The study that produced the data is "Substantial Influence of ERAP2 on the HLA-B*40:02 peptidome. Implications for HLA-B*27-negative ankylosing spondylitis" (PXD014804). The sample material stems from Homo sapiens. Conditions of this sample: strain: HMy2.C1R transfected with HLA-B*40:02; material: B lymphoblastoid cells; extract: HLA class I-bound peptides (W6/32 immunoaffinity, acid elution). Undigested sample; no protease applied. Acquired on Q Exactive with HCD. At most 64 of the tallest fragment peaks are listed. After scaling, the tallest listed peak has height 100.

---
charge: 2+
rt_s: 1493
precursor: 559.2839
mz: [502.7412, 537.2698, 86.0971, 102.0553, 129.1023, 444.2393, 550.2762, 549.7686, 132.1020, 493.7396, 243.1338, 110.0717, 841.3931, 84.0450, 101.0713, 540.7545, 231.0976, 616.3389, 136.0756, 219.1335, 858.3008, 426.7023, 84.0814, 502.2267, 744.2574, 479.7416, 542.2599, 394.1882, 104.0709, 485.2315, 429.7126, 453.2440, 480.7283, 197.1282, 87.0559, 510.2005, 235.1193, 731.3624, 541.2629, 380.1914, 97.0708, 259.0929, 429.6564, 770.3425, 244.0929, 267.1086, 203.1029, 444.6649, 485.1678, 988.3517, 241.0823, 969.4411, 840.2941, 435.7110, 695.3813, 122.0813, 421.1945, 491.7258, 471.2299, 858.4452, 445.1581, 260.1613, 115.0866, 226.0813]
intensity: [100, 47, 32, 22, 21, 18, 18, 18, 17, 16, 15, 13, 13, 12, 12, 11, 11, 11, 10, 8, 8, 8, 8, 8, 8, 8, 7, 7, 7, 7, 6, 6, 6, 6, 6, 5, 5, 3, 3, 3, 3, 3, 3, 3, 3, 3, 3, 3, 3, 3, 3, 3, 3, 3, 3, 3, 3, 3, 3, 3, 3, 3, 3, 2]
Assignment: TERDREAQL - 99%
Modified residues: none | Formula: C44H76N16O18 | Theoretical neutral mass: 1116.5523 Da | Mass error: +0.8 ppm | Source protein: Solute carrier family 12 member 6 (SLC12A6, Q9UHW9) | Residues: 1009-1017 | Species: Homo sapiens
Fragment annotation:
ion	m/z
y1	132.1020
y2	260.1613
y5	616.3389
y6	731.3624
y7^2+	444.2393
b2	231.0976
b4	502.2267
b6^2+	394.1882
b7^2+	429.7126
b8^2+	493.7396
y2-NH3	243.1338
b6-NH3	770.3425
b7-NH3^2+	421.1945
b8-NH3	969.4411
a2	203.1029
precursor-H2O^2+	550.2762
immonium E-H2O	84.0450
immonium L/I	86.0971
immonium Q	101.0713
immonium E	102.0553